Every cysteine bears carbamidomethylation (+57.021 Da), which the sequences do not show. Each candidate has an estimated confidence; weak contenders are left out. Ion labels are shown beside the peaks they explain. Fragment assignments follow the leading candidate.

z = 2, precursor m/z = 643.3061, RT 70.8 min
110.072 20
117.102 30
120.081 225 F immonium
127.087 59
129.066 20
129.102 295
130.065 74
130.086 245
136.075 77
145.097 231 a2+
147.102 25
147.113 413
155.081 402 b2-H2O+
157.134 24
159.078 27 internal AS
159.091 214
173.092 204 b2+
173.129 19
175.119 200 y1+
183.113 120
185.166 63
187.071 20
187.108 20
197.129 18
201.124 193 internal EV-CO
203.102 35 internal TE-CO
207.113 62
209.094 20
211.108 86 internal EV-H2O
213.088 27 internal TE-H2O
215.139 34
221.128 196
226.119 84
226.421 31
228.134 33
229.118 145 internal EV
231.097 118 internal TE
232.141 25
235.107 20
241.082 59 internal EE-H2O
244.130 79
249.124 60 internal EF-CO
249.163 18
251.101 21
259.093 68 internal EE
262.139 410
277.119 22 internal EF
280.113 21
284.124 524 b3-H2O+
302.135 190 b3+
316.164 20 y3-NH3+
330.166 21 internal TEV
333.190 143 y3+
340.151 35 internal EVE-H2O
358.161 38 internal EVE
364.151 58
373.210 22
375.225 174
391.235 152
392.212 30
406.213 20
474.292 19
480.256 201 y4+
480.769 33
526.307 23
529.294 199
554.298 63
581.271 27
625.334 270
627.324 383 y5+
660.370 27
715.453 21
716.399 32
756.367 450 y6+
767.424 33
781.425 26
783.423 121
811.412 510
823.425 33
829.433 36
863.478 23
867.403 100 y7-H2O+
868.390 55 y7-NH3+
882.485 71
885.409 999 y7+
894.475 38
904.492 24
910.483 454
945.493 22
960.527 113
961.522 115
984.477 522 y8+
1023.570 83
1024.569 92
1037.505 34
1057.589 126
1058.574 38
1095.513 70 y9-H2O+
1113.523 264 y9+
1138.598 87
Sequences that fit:
#1 ATEVEEFFASR [secure, 99%]
Modified residues: none | Mass error: -0.8 ppm | Share of listed intensity explained: 50% | Backbone bonds with an ion: 8 of 10 | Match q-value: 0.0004 | Observed mass: 1284.598 Da

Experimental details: The sample under study is from Solanum lycopersicum. Sample details: strain: Micro-Tom; material: stamens from 10 mm floral buds. Proteolytic enzyme: trypsin. Data were collected on Q Exactive.